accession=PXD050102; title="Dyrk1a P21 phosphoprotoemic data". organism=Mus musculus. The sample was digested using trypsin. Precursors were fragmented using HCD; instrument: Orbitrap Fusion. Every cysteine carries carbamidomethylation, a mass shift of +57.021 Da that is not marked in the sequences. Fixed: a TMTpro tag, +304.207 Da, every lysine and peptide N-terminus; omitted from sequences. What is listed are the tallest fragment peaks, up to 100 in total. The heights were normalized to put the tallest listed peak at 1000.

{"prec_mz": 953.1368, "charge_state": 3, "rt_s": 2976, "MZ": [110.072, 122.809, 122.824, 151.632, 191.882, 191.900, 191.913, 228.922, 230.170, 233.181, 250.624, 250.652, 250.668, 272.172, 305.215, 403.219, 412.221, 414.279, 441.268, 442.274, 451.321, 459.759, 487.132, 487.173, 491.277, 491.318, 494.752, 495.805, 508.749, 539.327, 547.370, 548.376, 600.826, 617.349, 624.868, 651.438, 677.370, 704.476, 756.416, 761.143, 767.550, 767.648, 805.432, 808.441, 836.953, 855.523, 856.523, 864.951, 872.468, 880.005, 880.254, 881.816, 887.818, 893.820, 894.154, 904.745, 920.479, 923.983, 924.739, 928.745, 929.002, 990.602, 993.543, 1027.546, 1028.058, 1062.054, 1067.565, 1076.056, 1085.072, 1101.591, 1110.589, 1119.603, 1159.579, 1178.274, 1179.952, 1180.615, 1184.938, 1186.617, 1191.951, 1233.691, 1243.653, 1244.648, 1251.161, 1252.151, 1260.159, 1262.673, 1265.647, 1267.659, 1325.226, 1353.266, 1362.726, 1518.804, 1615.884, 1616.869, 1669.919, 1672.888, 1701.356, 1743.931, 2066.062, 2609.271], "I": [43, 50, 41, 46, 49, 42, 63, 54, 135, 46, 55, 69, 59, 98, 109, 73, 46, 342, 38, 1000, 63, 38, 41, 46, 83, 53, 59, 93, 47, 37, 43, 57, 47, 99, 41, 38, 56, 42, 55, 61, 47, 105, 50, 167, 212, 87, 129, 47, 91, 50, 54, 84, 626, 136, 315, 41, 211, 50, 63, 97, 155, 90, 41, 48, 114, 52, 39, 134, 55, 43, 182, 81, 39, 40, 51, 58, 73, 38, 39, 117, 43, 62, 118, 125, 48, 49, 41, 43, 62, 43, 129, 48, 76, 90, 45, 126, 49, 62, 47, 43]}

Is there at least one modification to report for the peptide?
Yes, this peptide carries phosphorylation on S3 and phosphorylation on S4.

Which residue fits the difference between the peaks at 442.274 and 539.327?
For a gap of 97.053, the match is proline (P), with residue mass 97.053.

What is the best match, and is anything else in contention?
HPS(ph)S(ph)QLAGPGVEGGEGTQKPR
Certainty: 0.99
Also possible: none found

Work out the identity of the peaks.
110.072 = immonium H; 272.172 = y2+; 305.215 = intact tag; 414.279 = a1+; 442.274 = b1+; 495.805 = y6++; 508.749 = b6-H3PO4++; 539.327 = b2+; 617.349 = y9++; 704.476 = y3+; 808.441 = y13++; 836.953 = y14++; 872.468 = y15++; 920.479 = parent-H3PO4+++; 929.002 = y16++; 990.602 = y6+; 1027.546 = y18-H3PO4++; 1159.579 = y20-H3PO4++; 1233.691 = y9+; 1362.726 = y10+; 1518.804 = y12+; 1615.884 = y13+; 1672.888 = y14+; 1743.931 = y15+

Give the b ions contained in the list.
b1 and b2.